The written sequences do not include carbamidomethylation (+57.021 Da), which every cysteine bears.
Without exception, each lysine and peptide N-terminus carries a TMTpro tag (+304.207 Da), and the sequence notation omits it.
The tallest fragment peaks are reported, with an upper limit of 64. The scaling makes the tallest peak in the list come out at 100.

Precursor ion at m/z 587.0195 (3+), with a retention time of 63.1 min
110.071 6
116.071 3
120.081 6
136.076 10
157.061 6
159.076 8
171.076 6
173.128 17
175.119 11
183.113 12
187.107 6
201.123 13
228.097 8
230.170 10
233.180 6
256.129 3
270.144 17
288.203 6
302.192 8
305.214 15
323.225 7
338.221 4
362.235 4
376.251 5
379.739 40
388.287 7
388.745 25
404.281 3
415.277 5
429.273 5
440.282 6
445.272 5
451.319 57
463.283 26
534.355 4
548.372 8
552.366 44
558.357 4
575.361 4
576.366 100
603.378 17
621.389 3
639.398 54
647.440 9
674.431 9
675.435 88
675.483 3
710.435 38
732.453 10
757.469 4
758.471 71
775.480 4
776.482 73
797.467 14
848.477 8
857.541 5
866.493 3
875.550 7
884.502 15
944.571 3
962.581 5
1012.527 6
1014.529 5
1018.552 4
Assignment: GTLVTVSSASTK (confidence 0.99)
Modifications: only the fixed ones
Chemical formula: C64[13C]14H137N15[15N]4O25
Calculated mass: 1758.0384 Da
Error: -1.0 ppm
Explained intensity: 71%
Cleavages seen: 11 of 11
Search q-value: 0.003
Protein: Immunoglobulin gamma-1 heavy chain (P0DOX5)
Position in protein: 112-123
Protein's organism: Homo sapiens
Precursor neutral mass: 1758.037 Da
Specificity: one end was not made by the enzyme
Order not shown by the fragments: none
Fragment annotation: b3+ 576.366 | b4+ 675.435 | b5+ 776.482 | b5-H2O+ 758.471 | y1+ 451.319 | y3+ 639.398 | y2+ 552.366 | y4+ 710.435 | b2+ 463.283 | int(VT-CO) 173.128 | cleaved tag 305.214 | y6+ 884.502 | y5+ 797.467 | int(VT) 201.123 | int(VT-H2O) 183.113 | a4+ 647.440 | int(SA) 159.076 | a3+ 548.372 | b6+ 875.550 | int(VS) 187.107 | b6-H2O+ 857.541 | b7+ 962.581 | b2-H2O+ 445.272 | b1+ 362.235 | y2-H2O+ 534.355 | b3-H2O+ 558.357 | b7-H2O+ 944.571 | y6-H2O+ 866.493 | y3-H2O+ 621.389

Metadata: Species of origin: Homo sapiens. Proteolysis was carried out with trypsin. For these measurements the instrument was Orbitrap Exploris 480 and fragmentation was done by HCD.